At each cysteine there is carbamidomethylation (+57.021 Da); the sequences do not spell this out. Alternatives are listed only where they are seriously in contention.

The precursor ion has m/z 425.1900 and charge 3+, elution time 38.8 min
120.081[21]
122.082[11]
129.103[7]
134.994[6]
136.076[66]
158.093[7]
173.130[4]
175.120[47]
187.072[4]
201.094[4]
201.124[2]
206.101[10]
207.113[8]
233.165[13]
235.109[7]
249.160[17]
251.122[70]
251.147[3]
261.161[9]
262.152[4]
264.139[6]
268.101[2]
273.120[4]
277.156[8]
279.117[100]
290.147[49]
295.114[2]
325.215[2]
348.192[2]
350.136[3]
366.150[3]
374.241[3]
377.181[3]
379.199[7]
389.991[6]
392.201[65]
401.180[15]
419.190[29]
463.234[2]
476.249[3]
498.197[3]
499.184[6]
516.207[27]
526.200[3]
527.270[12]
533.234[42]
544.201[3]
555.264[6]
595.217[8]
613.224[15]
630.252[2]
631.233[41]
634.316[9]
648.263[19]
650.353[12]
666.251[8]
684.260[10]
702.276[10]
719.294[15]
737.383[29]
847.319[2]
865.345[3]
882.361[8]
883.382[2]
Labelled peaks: 175.120 is y1, 290.147 is y2, 419.190 is y3, 533.234 is y4, 648.263 is y5, 719.294 is y6, 882.361 is y7, 279.117 is b2, 392.201 is b3, 555.264 is b4, 158.093 is y1-NH3, 273.120 is y2-NH3, 401.180 is y3-H2O, 201.094 is y3-H2O^2+, 516.207 is y4-NH3, 630.252 is y5-H2O, 631.233 is y5-NH3, 702.276 is y6-NH3, 251.122 is a2, 527.270 is a4, 187.072 is int. AD, 207.113 is int. YA-CO, 233.165 is int. FL-CO, 235.109 is int. YA, 249.160 is int. LY-CO, 261.161 is int. FL, 277.156 is int. LY, 348.192 is int. LYA, 350.136 is int. YAD, 120.081 is imm. F, 136.076 is imm. Y
Candidates, best first:
1) MFLYADNEDR (prob. 0.99)
Modified residues: none
Formula: C55H80N14O19S
Mass error: +2.9 ppm
Cleavages seen: 8 of 9
Protein's organism: Homo sapiens
Observed mass: 1272.548 Da

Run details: The sample comes from Homo sapiens. Proteins were cut into peptides with trypsin. Fragmentation: HCD.